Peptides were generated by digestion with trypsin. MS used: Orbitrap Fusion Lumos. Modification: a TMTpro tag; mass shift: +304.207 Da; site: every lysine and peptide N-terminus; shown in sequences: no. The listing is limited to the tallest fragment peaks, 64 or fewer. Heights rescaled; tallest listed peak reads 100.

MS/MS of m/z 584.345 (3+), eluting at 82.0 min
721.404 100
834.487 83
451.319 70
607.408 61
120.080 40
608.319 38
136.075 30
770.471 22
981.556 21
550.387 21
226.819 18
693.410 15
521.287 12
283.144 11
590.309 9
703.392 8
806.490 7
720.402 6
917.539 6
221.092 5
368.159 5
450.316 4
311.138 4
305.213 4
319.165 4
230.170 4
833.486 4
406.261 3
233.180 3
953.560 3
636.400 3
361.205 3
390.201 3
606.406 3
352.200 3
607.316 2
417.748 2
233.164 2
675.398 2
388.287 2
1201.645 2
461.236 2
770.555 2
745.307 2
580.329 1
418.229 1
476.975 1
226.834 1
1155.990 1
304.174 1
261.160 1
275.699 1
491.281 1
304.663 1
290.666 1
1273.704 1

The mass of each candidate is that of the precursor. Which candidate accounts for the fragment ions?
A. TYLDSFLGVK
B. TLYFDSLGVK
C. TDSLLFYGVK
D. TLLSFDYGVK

Option C: TDSLLFYGVK.

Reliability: 0.99
Interpreted peaks: [(721.404, "b4"), (834.487, "b5"), (451.319, "y1"), (607.408, "y3"), (120.080, "immonium F"), (608.319, "b3"), (136.075, "immonium Y"), (770.471, "y4"), (981.556, "b6"), (550.387, "y2"), (693.410, "a4"), (521.287, "b2"), (283.144, "int. FY-CO"), (590.309, "b3-H2O"), (703.392, "b4-H2O"), (806.490, "a5"), (917.539, "y5"), (221.092, "int. YG"), (368.159, "int. FYG"), (311.138, "int. FY"), (305.213, "tag ion"), (406.261, "b1"), (953.560, "a6"), (233.164, "int. LF-CO"), (1201.645, "b8"), (580.329, "a3"), (261.160, "int. LF"), (275.699, "y2²⁺")]